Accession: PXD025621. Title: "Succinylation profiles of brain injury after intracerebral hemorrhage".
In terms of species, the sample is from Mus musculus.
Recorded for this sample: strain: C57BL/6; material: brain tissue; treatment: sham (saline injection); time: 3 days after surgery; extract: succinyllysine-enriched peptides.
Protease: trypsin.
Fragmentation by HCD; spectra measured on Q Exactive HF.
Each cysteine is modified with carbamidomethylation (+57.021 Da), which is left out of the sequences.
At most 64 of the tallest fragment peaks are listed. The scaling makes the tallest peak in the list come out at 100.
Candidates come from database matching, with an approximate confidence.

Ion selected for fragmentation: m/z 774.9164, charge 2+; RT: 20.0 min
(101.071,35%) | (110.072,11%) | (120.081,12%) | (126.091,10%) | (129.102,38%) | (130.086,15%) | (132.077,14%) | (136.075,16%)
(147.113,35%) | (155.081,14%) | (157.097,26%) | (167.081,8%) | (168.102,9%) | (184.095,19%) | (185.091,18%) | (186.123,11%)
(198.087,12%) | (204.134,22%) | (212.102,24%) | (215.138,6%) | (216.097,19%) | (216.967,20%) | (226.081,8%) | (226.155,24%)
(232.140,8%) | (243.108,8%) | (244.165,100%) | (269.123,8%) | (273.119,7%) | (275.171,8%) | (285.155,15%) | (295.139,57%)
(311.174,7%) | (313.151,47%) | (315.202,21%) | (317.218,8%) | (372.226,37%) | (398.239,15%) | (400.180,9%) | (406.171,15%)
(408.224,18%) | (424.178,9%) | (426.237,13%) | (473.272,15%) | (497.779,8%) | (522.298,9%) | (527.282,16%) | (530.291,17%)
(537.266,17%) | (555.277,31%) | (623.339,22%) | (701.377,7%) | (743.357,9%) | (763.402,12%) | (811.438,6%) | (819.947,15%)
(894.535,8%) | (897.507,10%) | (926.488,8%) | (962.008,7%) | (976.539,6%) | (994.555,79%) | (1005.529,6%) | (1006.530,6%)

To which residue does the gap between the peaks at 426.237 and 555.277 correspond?
With a residue mass of 129.043, glutamate (E) matches the gap of 129.040.

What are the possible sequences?
PGGTLEPPVK(succ)TPAGK
Posterior probability: 90%

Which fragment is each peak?
| m/z | ion |
|---|---|
| 147.113 | y1 |
| 204.134 | y2 |
| 275.171 | y3 |
| 372.226 | y4 |
| 473.272 | y5 |
| 701.377 | y6 |
| 897.507 | y8 |
| 994.555 | y9 |
| 497.779 | y9 2+ |
| 155.081 | b2 |
| 212.102 | b3 |
| 313.151 | b4 |
| 426.237 | b5 |
| 555.277 | b6 |
| 129.102 | y1-H2O |
| 130.086 | y1-NH3 |
| 186.123 | y2-H2O |
| 976.539 | y9-H2O |
| 295.139 | b4-H2O |
| 408.224 | b5-H2O |
| 537.266 | b6-H2O |
| 285.155 | a4 |
| 398.239 | a5 |
| 527.282 | a6 |
| 198.087 | internal-GGT-H2O |
| 215.138 | internal-TL |
| 216.097 | internal-GGT |
| 623.339 | internal-PPVK(succ)T |

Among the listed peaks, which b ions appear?
b2, b3, b4, b5 and b6.

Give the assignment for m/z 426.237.
The m/z 426.237 peak is b5, meaning the first 5 residues (PGGTL), charge 1+.

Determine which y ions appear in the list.
y1, y2, y3, y4, y5, y6, y8 and y9.

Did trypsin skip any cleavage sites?
None were missed.